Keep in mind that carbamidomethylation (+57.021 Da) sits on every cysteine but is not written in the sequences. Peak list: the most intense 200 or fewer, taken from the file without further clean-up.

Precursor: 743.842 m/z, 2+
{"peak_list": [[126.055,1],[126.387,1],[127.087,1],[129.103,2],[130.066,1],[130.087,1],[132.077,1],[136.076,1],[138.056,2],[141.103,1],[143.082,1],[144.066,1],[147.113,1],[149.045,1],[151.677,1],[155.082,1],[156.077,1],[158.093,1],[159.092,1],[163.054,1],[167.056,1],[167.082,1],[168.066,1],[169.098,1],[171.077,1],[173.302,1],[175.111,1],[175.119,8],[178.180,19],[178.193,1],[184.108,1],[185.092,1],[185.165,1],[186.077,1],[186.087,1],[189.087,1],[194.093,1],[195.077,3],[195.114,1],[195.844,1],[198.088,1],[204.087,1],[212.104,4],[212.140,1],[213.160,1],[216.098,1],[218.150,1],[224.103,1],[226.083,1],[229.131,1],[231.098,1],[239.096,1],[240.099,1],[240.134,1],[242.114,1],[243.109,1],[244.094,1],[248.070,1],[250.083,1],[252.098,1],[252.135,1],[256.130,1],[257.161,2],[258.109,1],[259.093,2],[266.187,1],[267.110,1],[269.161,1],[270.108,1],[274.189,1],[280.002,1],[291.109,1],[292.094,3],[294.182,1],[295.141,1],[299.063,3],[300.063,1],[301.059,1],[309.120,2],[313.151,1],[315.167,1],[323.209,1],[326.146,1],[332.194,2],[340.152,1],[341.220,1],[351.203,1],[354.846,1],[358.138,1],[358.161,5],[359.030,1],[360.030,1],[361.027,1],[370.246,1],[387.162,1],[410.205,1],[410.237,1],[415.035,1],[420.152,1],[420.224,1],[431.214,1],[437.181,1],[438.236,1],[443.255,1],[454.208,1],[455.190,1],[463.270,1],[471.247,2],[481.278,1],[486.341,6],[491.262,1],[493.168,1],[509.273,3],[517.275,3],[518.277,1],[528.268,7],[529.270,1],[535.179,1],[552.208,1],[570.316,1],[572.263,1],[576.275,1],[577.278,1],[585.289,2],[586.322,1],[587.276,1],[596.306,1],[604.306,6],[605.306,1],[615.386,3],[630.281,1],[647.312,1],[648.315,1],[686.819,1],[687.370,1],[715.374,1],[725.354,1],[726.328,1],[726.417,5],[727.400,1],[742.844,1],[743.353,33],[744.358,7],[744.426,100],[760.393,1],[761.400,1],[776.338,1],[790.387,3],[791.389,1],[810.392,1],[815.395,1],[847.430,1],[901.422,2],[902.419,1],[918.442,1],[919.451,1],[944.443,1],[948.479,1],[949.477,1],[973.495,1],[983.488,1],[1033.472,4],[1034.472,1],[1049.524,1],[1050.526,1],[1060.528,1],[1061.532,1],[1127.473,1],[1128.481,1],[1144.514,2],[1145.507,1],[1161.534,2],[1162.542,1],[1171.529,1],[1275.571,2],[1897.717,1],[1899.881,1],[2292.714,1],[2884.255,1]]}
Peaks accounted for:
y1 +K	147.113
y2 +A	218.150
y3 +N	332.194
y5 +GQ	517.275
y6 +S	604.306
y7 +W	790.387
y8 +Q	918.442
y9 +D	1033.472
y10 +Q	1161.534
y11 +N	1275.571
y12^2 +P	686.819
b2 +NP	212.104
b3 +N	326.146
b4 +Q	454.208
y1-18	129.103
y1-17	130.087
y3-17	315.167
y6-17	587.276
y8-17	901.422
y10-17	1144.514
y10-18^2	572.263
b2-18	194.093
b2-17	195.077
b3-17	309.120
b4-17	437.181
b5-17	552.208
a2	184.108
internal NQD	358.138
internal SGQN	387.162
internal PNQD	455.190
imm. W	159.092
y5 M+1	518.277
y6 M+1	605.306
y7 M+1	791.389
y8-17 M+1	902.419
y8 M+1	919.451
y9 M+1	1034.472
y10 M+1	1162.542
Sequence: NPNQDQWSGQNAK
Posterior probability: 99%
Could also be: none found
Mods: none | Formula: C61H91N21O23 | Calculated mass: 1485.6597 Da | Share of listed intensity explained: 16% | Bond coverage: 11 of 12 | Species: Homo sapiens | Precursor neutral mass: 1485.669 Da | Termini: one end was not made by the enzyme | Residues whose order the peaks leave open: G9-Q10

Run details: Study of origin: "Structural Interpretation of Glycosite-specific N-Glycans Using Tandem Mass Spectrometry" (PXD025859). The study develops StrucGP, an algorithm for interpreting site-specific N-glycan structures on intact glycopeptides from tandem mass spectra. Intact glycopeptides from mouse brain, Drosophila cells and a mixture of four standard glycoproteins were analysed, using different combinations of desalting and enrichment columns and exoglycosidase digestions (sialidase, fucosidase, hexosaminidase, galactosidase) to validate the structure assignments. Cleaved with trypsin. These are HCD spectra acquired on Orbitrap Fusion Lumos.